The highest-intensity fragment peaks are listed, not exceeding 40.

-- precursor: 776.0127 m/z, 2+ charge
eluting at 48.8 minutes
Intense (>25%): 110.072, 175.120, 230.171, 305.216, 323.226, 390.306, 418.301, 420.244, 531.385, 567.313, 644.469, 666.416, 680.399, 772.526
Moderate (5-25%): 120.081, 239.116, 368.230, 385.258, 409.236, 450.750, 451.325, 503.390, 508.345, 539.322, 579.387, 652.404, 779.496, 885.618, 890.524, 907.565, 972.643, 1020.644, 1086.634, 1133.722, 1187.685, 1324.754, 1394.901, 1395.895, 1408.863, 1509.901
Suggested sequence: [TMTpro]-LLIQLSAGK[TMTpro] [confident, 99%]
Modifications: a TMTpro tag on the N-terminus and a TMTpro tag on K9
Intensity explained: 51%
Backbone bonds with an ion: 8 of 8
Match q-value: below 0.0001
Protein's organism: Mus musculus
Measured neutral mass: 1550.011 Da
Order not shown by the fragments: none
Peaks accounted for:
y1+ 451.325
y2+ 508.345
y3+ 579.387
y4+ 666.416
y5+ 779.496
y6+ 907.565
y7+ 1020.644
y8+ 1133.722
b1+ 418.301
b2+ 531.385
b3+ 644.469
b4+ 772.526
b5+ 885.618
b6+ 972.643
y6-NH3+ 890.524
a1+ 390.306
a2+ 503.390
tag ion 305.216

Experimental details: Organism: Mus musculus. Recorded for this sample: material: medial prefrontal cortex. Digestion was done with trypsin. MS used: Orbitrap Fusion Lumos.